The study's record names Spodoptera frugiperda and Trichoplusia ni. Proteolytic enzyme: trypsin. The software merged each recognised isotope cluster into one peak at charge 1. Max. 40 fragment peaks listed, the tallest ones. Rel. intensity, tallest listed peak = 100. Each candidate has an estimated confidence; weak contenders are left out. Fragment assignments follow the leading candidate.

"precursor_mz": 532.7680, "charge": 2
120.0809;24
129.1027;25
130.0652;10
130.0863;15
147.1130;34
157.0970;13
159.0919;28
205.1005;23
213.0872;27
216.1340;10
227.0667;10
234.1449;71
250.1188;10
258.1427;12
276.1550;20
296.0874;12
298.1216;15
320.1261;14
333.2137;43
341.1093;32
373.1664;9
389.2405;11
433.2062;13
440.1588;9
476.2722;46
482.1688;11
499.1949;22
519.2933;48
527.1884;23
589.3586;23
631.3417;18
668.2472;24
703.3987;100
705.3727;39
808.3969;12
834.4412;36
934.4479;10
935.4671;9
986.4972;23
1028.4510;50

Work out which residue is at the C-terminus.
It is lysine (K).

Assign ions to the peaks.
147.1130 y1 +K | 276.1550 y2 +E | 389.2405 y3 +I | 476.2722 y4 +S | 589.3586 y5 +I | 703.3987 y6 +N | 834.4412 y7 +M | 129.1027 y1-H2O | 130.0863 y1-NH3 | 258.1427 y2-H2O | 213.0872 b2-H2O

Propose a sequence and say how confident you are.
(+42.01)-STMNISIEK
Chance of being right: 99%